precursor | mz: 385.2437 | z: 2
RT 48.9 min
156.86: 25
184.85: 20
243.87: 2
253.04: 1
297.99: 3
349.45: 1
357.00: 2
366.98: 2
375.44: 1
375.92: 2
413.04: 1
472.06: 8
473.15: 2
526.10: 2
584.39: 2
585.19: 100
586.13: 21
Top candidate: AILDIPK (95%)
Modified residues: none
Formula: C36H64N8O10
Calculated monoisotopic mass: 768.4745 Da
Error: -2.2 ppm
Bond coverage: 4 of 6
Measured neutral mass: 768.473 Da
Explained peaks: y(3) at 357.00, y(4) at 472.06, y(5) at 585.19, b(2) at 184.85, b(3) at 297.99, b(4) at 413.04, b(5) at 526.10, a(2) at 156.86, y(4) M+1 at 473.15, y(5) M+1 at 586.13

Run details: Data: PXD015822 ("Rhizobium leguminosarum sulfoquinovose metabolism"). The sample was prepared from Rhizobium cf. leguminosarum. Digestion of the proteins employed trypsin. These are CID spectra acquired on LTQ Orbitrap Elite. Fragments were measured at unit resolution, so match them within 0.5 m/z.